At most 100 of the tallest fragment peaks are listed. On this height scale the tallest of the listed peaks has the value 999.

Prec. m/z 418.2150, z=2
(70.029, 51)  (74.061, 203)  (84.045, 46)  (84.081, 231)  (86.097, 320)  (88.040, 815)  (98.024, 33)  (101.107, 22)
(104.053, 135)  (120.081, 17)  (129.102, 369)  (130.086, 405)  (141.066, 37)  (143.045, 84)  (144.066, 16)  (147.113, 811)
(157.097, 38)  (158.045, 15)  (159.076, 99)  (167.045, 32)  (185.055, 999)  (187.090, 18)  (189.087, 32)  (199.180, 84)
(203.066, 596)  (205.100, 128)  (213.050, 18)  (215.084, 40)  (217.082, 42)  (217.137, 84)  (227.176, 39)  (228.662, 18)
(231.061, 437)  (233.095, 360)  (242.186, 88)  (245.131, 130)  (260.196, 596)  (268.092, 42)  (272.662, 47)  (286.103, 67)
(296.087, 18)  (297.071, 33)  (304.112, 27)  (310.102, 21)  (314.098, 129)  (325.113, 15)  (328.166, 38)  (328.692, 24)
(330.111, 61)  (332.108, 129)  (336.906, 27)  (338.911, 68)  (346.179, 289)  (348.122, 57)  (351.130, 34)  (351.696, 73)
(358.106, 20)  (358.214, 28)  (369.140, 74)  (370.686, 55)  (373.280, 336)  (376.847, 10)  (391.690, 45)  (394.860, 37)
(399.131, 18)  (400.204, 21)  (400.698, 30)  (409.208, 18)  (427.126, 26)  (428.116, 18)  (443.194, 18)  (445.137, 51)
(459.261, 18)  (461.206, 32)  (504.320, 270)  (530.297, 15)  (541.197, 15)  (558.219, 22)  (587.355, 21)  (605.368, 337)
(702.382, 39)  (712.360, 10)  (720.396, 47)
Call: DDTMILK
Match probability: 0.50
Other contenders: DDTMLLK (0.50)
Observed mass: 834.415 Da
Assignments for the leading candidate:
74.061 imm. T
84.081 imm. K-NH3
86.097 imm. L/I
88.040 a1+
101.107 imm. K
104.053 imm. M
129.102 y1-H2O+
130.086 y1-NH3+
147.113 y1+
189.087 DT-CO internal
199.180 IL-CO internal
203.066 a2+
205.100 TM-CO internal
213.050 b2-H2O+
215.084 TM-H2O internal
217.082 DT internal
217.137 MI-CO internal
227.176 IL internal
231.061 b2+
233.095 TM internal
242.186 y2-H2O+
245.131 MI internal
260.196 y2+
304.112 a3+
314.098 b3-H2O+
328.166 TMI-H2O internal
330.111 DTM-H2O internal
332.108 b3+
346.179 TMI internal
348.122 DTM internal
351.696 y6-H2O++
358.214 MIL internal
373.280 y3+
409.208 prec-H2O++
445.137 b4-H2O+
459.261 TMIL internal
461.206 DTMI internal
504.320 y4+
558.219 b5-H2O+
587.355 y5-H2O+
605.368 y5+
702.382 y6-H2O+
720.396 y6+

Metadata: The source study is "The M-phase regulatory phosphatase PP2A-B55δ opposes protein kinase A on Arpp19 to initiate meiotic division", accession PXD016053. Species of origin: Xenopus laevis. Protease used: trypsin. Measurements were performed with Q Exactive Plus as the instrument.